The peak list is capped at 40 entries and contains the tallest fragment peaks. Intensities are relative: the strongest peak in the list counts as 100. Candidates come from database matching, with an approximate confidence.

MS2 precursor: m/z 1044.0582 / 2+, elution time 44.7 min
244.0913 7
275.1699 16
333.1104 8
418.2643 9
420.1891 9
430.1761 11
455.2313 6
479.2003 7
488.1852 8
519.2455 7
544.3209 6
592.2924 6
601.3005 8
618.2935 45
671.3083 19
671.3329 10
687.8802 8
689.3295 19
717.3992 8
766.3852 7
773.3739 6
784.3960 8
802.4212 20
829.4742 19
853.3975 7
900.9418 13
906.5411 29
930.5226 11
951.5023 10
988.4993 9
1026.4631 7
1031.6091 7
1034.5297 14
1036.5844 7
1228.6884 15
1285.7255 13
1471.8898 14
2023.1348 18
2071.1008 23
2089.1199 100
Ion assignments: [(275.1699, "y3"), (829.4742, "y8"), (930.5226, "y9"), (1228.6884, "y12"), (1285.7255, "y13"), (618.2935, "b6"), (689.3295, "b7"), (802.4212, "b8"), (430.1761, "b4-18"), (488.1852, "b5-17"), (671.3083, "b7-18"), (784.3960, "b8-18")]
Peptide call: NM(ox)SVGLALGQGLTLEQALAGK 0.90
Modified residues: oxidation on M2 | Precursor error: -3.5 ppm | Intensity explained: 35% | Bond coverage: 7 of 20 | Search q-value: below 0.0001 | Observed mass: 2086.102 Da | Residues the ladder does not order: N1-L6, Q10-L12, L14-L18, A19-K21

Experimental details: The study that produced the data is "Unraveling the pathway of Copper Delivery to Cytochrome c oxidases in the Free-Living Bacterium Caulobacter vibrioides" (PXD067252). The analysed material came from Caulobacter vibrioides NA1000. Conditions of this sample: strain: NA1000; material: whole cells. The peptides come from proteins digested with trypsin. Data were collected on timsTOF Pro.